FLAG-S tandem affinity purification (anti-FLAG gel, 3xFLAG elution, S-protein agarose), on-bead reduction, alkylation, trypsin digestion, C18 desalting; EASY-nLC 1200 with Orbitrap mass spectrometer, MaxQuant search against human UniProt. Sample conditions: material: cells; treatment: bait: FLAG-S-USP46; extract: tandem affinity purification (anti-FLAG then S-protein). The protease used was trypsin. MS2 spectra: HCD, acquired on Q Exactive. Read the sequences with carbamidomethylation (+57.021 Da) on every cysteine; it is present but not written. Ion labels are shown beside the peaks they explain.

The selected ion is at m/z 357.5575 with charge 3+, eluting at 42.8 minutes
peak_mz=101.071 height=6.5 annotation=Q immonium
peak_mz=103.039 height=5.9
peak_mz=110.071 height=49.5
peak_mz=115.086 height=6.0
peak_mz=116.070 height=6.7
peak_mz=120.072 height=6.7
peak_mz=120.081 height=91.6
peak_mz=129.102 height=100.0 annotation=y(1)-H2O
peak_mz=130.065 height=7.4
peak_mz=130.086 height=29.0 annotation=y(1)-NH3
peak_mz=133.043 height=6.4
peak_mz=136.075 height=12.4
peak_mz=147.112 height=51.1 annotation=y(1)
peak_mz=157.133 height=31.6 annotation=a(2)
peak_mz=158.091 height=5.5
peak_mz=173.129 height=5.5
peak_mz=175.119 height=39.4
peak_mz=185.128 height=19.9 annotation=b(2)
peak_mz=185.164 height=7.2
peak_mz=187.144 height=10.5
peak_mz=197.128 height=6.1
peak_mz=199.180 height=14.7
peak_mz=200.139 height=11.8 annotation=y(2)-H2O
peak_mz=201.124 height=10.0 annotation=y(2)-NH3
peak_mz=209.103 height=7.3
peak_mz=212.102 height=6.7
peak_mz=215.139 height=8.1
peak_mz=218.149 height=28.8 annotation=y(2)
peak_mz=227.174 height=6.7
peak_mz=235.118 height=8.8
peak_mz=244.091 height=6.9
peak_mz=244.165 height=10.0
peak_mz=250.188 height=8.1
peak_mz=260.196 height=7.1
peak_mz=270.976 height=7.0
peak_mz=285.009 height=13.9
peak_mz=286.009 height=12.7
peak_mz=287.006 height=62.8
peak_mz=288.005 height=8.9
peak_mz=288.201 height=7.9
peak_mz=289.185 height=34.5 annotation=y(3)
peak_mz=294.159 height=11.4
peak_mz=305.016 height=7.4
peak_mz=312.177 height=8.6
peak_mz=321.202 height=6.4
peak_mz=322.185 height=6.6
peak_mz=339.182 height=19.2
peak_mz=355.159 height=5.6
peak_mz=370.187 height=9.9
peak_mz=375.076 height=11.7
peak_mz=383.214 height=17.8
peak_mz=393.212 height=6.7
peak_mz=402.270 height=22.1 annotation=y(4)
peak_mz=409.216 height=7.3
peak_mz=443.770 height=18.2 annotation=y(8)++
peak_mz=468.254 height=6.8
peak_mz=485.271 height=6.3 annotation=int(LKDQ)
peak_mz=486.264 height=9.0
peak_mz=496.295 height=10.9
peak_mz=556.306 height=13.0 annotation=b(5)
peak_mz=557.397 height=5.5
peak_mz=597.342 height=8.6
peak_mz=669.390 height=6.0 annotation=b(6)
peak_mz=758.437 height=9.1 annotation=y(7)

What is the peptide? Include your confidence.
ALKDQLLAAK (confidence 0.99)

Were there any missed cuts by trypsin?
1, on the C-terminal side of K3.

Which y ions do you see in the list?
y1, y2, y3, y4, y7 and y8.

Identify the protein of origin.
Spectrin alpha chain, non-erythrocytic 1 (SPTAN1, Q13813), residues 2038 to 2047.